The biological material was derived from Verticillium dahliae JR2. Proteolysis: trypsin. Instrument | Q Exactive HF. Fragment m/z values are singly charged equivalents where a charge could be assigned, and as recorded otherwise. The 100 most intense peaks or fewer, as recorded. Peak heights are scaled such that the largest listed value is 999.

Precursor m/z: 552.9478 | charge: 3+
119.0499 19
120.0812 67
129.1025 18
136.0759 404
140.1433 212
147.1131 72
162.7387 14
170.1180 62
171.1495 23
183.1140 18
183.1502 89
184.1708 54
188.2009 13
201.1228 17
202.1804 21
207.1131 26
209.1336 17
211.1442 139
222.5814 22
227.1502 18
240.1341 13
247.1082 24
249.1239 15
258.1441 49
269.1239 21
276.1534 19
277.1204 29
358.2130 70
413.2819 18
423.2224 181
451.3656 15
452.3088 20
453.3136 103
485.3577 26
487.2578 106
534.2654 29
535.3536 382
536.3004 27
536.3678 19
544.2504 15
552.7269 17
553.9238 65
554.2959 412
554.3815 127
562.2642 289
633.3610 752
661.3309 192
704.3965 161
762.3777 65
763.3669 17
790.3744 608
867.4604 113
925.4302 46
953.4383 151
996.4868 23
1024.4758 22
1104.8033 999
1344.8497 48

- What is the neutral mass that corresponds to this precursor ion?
  Neutral mass: 1655.822 Da; formula: (m/z − 1.00728) × 3.

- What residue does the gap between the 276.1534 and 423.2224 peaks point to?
  The gap amounts to 147.0690; the matching residue is phenylalanine (F) at residue mass 147.0684.

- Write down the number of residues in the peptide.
  13 residues.

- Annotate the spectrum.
  147.1131 (y1), 276.1534 (y2), 423.2224 (y3), 633.3610 (y5), 704.3965 (y6), 867.4604 (y7), 562.2642 (b4), 661.3309 (b5), 790.3744 (b6), 953.4383 (b7), 1024.4758 (b8), 129.1025 (y1-18), 258.1441 (y2-18), 269.1239 (b2-17), 544.2504 (b4-18), 534.2654 (a4), 762.3777 (a6), 183.1502 (internal PL-28), 211.1442 (internal PL), 249.1239 (internal FE-28), 277.1204 (internal FE), 358.2130 (internal PLF), 487.2578 (internal PLFE), 120.0812 (imm. F), 136.0759 (imm. Y)

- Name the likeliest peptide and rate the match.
  ERFEVEYAPLFEK
Assignment confidence: 0.99